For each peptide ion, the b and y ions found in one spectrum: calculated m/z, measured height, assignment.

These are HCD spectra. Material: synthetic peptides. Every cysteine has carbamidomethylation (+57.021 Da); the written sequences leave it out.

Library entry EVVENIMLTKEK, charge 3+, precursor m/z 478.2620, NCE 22
553.300 : 100.0 <y9(2+)>
602.834 : 94.0 <y10(2+)>
488.778 : 28.0 <y8(2+)>
229.118 : 9.0 <b2>
618.382 : 7.0 <y5>
749.423 : 7.0 <y6>
431.757 : 5.0 <y7(2+)>
375.215 : 4.0 <y6(2+)>
505.298 : 4.0 <y4>
309.695 : 2.0 <y5(2+)>
652.368 : 2.0 <y11(2+)>
684.356 : 2.0 <b6>
976.550 : 2.0 <y8>
571.272 : 1.0 <b5>
862.507 : 1.0 <y7>

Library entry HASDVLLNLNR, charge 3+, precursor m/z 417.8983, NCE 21
516.289 : 100.0 <y4>
510.231 : 97.0 <b5>
623.315 : 90.0 <b6>
629.373 : 59.0 <y5>
402.246 : 25.0 <y3>
411.162 : 15.0 <b4>
289.162 : 12.0 <y2>
315.190 : 11.0 <y5(2+)>
736.399 : 7.0 <b7>
209.103 : 6.0 <b2>
312.161 : 5.0 <b6(2+)>
368.703 : 4.0 <b7(2+)>
742.457 : 4.0 <y6>
175.119 : 3.0 <y1>
258.648 : 3.0 <y4(2+)>
850.442 : 3.0 <b8>
371.732 : 2.0 <y6(2+)>
201.627 : 1.0 <y3(2+)>

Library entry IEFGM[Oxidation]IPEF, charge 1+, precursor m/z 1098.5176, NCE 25
707.343 : 100.0 <b6>
594.259 : 94.0 <b5>
392.182 : 40.0 <y3>
505.266 : 15.0 <y4>
856.391 : 9.0 <y7>
933.439 : 6.0 <b8>
447.224 : 4.0 <b4>
390.202 : 3.0 <b3>
804.396 : 3.0 <b7>
243.134 : 2.0 <b2>
709.323 : 2.0 <y6>
652.301 : 1.0 <y5>

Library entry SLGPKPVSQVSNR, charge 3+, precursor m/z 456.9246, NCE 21
584.825 : 100.0 <y11(2+)>
376.194 : 40.0 <y3>
475.262 : 34.0 <y4>
201.123 : 24.0 <b2>
894.504 : 14.0 <b9>
679.414 : 11.0 <b7>
556.315 : 9.0 <y10(2+)>
603.321 : 8.0 <y5>
258.145 : 5.0 <b3>
345.680 : 5.0 <y6(2+)>
447.756 : 5.0 <b9(2+)>
766.446 : 5.0 <b8>
886.474 : 5.0 <y8>
238.135 : 4.0 <y4(2+)>
302.164 : 3.0 <y5(2+)>
340.211 : 3.0 <b7(2+)>
383.727 : 3.0 <b8(2+)>
690.353 : 3.0 <y6>
289.162 : 2.0 <y2>
483.293 : 2.0 <b5>
497.290 : 2.0 <b10(2+)>
507.788 : 2.0 <y9(2+)>
175.119 : 1.0 <y1>

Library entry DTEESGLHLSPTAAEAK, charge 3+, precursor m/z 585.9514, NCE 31
770.386 : 100.0 <y15(2+)>
774.399 : 77.0 <y8>
641.344 : 74.0 <y13(2+)>
705.865 : 72.0 <y14(2+)>
687.367 : 51.0 <y7>
217.082 : 50.0 <b2>
887.483 : 48.0 <y9>
218.150 : 47.0 <y2>
512.775 : 45.0 <y10(2+)>
1024.542 : 22.0 <y10>
147.113 : 20.0 <y1>
597.828 : 17.0 <y12(2+)>
344.187 : 14.0 <y7(2+)>
418.230 : 12.0 <y4>
489.267 : 12.0 <y5>
347.193 : 10.0 <y3>
346.124 : 9.0 <b3>
590.314 : 7.0 <y6>
569.317 : 3.0 <y11(2+)>
475.167 : 2.0 <b4>